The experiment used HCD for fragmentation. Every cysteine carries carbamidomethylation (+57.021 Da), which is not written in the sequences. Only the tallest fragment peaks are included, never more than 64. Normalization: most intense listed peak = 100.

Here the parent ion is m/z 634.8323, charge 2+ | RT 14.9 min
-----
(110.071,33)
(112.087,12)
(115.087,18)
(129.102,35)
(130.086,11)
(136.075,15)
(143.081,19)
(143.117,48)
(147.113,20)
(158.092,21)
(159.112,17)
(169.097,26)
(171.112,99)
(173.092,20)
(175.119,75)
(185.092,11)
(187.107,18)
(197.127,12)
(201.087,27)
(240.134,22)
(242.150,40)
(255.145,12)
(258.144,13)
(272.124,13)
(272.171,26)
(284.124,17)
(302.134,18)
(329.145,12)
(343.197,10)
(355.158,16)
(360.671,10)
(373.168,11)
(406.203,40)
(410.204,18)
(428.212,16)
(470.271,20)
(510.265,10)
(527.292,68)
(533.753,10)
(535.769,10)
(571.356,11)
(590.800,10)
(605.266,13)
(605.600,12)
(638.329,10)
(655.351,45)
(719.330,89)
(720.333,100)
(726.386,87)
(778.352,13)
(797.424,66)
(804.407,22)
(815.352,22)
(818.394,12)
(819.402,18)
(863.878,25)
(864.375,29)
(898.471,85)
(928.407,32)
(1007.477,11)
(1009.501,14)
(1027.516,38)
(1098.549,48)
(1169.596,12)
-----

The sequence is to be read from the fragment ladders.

Precursor m/z 634.8323 at 2+ works out to 1267.650 Da neutral mass.

y ions: C-terminus first, starting mass water plus a proton (19.018):
y1 175.119: +156.101 = R
y2 272.171: +97.052 = P
y4 470.271: +198.100 = a gap, perhaps P + T
y5 527.292: +57.021 = G
y6 655.351: +128.059 = Q
y7 726.386: +71.035 = A
y8 797.424: +71.038 = A
y9 898.471: +101.047 = T
y10 1027.516: +129.045 = E
y11 1098.549: +71.033 = A
y12 1169.596: +71.047 = A
The whole peptide (MH+) lies 99.06 above the last y ion, matching V

With a proton (1.007) as the starting point, the b ladder from the N-terminus reads:
b2 171.112: +170.105 = a gap, perhaps A + V, or G + L/I
b3 242.150: +71.038 = A

From these steps alone: VAAETAAQG[gap 198.100]PR.

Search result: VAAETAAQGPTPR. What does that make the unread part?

PT weighs 198.100, for the gap of 198.100.
Total: 1267.652 Da calculated, 1267.650 Da from the precursor.

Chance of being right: 99%
Peak assignments:
immonium R-17 112.087
internal-AA-28 115.087
internal-AA 143.081
a2 143.117
y1-17 158.092
b2 171.112
internal-TA 173.092
y1 175.119
internal-AE 201.087
b3 242.150
y2-17 255.145
internal-AAE 272.124
y2 272.171
internal-AET-18 284.124
internal-AET 302.134
internal-AAET 373.168
y4 470.271
y5-17 510.265
y5 527.292
y6-17 638.329
y6 655.351
y7 726.386
y8 797.424
y9 898.471
y10-18 1009.501
y10 1027.516
y11 1098.549
y12 1169.596